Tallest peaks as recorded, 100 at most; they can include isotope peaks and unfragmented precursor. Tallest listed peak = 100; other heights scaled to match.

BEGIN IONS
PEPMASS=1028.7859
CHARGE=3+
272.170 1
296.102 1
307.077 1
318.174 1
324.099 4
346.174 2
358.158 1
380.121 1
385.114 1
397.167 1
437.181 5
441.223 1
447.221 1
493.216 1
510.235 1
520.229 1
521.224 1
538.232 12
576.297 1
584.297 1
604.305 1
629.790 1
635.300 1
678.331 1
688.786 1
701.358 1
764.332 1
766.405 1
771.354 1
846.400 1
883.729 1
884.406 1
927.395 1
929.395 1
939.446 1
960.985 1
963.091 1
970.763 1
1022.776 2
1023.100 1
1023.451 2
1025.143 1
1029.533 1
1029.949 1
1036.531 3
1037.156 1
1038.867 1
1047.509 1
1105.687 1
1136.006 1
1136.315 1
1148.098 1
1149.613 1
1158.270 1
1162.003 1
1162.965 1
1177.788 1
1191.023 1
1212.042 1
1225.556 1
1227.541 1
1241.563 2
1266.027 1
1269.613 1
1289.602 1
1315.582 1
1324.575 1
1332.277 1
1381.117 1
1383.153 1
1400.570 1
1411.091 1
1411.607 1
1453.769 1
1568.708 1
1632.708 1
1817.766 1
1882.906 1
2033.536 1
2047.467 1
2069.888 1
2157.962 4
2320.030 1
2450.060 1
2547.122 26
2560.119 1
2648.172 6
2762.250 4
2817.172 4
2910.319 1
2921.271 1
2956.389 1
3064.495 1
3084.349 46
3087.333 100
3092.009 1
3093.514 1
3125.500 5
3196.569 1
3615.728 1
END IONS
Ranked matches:
- YC[+57.0215]LTPEYPELGEPAHNHHAHNYYNSA, probability 0.60
- something unlisted, probability 0.40
Interpreted peaks: a2 = 296.10, b2 = 324.10, b3 = 437.18, a4 = 510.24, b4-H2O = 520.23, b4 = 538.23, b6 = 764.33, b7 = 927.40, precursor-H2O^3+ = 1022.78, b21-H2O^2+ = 1225.56, y23-H2O^2+ = 1315.58, y23^2+ = 1324.58, y24^2+ = 1381.12, y14 = 1632.71, y19 = 2157.96, y21 = 2450.06, y22 = 2547.12, y23 = 2648.17, y25 = 2921.27, precursor = 3084.35

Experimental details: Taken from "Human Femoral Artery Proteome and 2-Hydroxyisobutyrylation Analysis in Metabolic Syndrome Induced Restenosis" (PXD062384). Taxonomy: Homo sapiens. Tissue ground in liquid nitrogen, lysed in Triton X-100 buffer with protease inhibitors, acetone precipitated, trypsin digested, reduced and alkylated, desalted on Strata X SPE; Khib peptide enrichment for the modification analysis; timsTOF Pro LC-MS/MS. The digest was prepared with trypsin. What were the spectra measured on? timsTOF Pro. Peaks come from MaxQuant's processed lists, in which most multiply charged fragments are given as 1+.